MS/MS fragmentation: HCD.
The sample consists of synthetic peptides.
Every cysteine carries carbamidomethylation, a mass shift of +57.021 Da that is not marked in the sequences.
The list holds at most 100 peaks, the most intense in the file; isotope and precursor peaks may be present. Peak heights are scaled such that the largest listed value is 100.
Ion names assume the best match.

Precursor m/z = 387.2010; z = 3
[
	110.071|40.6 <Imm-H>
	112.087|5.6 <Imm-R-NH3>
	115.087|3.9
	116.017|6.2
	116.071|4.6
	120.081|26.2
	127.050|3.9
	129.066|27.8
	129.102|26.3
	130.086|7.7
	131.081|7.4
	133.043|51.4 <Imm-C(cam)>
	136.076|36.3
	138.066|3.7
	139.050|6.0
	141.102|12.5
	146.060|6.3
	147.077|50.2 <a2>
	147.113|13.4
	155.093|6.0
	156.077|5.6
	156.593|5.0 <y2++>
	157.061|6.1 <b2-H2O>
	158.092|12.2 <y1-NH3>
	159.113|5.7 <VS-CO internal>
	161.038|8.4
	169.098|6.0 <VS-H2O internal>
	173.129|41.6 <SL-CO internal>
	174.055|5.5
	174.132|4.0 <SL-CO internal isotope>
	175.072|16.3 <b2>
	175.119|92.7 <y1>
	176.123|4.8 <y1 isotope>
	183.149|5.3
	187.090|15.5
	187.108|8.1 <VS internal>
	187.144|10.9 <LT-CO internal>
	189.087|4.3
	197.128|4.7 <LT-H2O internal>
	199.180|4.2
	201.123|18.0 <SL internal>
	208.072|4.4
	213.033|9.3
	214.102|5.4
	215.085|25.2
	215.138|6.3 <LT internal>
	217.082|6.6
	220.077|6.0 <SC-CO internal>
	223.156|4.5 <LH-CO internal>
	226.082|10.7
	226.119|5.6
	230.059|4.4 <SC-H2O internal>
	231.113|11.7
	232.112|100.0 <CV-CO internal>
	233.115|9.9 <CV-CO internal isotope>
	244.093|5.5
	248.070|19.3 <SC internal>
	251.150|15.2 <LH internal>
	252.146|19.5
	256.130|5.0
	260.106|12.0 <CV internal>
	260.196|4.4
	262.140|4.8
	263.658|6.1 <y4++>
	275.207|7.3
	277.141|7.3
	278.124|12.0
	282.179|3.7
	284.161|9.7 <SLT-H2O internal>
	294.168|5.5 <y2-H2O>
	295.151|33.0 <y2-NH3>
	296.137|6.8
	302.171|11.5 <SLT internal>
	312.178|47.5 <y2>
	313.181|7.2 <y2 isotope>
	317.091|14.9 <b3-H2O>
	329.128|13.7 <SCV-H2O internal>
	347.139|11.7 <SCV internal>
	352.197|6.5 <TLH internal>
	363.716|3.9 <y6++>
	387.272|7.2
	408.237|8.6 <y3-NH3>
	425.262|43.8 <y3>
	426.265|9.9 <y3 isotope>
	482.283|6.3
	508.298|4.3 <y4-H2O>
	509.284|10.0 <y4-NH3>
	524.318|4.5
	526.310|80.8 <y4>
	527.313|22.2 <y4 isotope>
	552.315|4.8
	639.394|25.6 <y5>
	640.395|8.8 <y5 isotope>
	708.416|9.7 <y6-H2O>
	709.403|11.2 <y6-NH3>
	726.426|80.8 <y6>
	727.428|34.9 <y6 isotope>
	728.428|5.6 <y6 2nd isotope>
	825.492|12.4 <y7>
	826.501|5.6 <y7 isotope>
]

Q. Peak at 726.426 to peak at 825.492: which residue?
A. Here the gap is 99.066, a match for valine (V) with its residue mass of 99.068.

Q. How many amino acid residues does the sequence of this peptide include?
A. 10 residues in total.

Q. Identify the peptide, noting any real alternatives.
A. SSCVSLTLHR
ID confidence: 0.99

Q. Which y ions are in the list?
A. y1, y2, y3, y4, y5, y6 and y7.

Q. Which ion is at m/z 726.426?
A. The identity of the m/z 726.426 peak is y6: the last 6 residues (SLTLHR), charge 1+.

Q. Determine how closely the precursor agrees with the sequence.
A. Against the calculated m/z of 387.2011, the error is -0.3 ppm.

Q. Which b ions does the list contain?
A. b2.